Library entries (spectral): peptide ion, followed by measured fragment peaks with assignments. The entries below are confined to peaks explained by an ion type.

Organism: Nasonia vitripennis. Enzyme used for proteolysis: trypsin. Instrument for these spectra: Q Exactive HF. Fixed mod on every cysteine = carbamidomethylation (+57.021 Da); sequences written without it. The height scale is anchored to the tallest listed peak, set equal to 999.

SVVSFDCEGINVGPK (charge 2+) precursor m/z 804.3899
120.081 391 imm F
129.102 939 y1-H2O
130.087 186 y1-NH3
133.042 87 imm C(cam)
147.112 320 y1
159.112 517 a2
169.097 94 b2-H2O
187.107 999 b2
226.153 91 y2-H2O
244.164 218 y2
286.174 142 b3
301.186 247 y3
350.132 85 internal SFD
355.196 124 b4-H2O
373.206 99 b4
514.298 266 y5
684.408 313 y7
813.445 213 y8
973.475 341 y9
1088.504 490 y10
1235.571 272 y11
1322.602 481 y12
1421.659 86 y13
Est. probability: 99%

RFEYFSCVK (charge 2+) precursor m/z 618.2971
120.081 507 imm F
129.102 719 y1-H2O
130.086 653 y1-NH3
133.043 680 imm C(cam)
136.075 151 imm Y
147.112 999 y1
228.170 40 y2-H2O
246.180 492 y2
248.070 25 internal SC
304.176 25 b2
372.177 124 b5++
406.211 165 y3
406.687 137 b6-H2O++
415.695 100 b6++
433.220 208 b3
493.242 120 y4
596.281 519 b4
609.291 53 p-H2O++
609.784 328 p-NH3++
640.314 31 y5
715.354 94 a5
743.348 421 b5
802.386 100 a6
803.382 110 y6
812.375 293 b6-H2O
830.380 596 b6
932.428 29 y7
933.425 31 y7 13C
962.423 356 a7
973.395 52 b7-NH3
990.411 892 b7
1061.486 772 y8-H2O
1079.474 27 y8
1089.489 408 b8
Est. probability: 99%

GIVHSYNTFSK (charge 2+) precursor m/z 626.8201
110.071 554 imm H
120.081 232 imm F
129.102 999 y1-H2O
130.086 151 y1-NH3
136.075 225 imm Y
143.118 288 a2
147.112 442 y1
171.112 249 b2
209.140 34 internal VH-CO
216.134 44 y2-H2O
225.099 39 internal HS
234.144 271 y2
237.134 131 internal VH
270.182 26 b3
379.245 108 a4
381.212 53 y3
407.240 115 b4
482.258 34 y4
483.228 140 y8-H2O++
492.232 465 y8++
533.258 29 y9-NH3++
541.765 198 y9++
579.271 33 y5-NH3
596.297 31 y5
617.819 92 p-H2O++
618.310 142 p-NH3++
759.364 135 y6
771.386 33 b7
846.398 500 y7
854.419 34 b8-H2O
872.421 54 b8
965.438 40 y8-H2O
983.459 320 y8
1082.519 92 y9
Est. probability: 99%

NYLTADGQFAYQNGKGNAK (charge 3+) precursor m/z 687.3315
147.112 455 y1
201.122 100 y2-NH3
250.118 999 a2
278.112 535 b2
389.212 117 y4
391.196 318 b3
691.835 107 y13++
692.339 134 y13++ 13C
749.350 283 y14++
784.872 137 y15++
799.395 151 y8-NH3
835.395 398 y16++
891.934 137 y17++
979.477 431 y9
1050.525 530 y10
1180.567 116 y11-NH3
1197.587 137 y11
Est. probability: 99%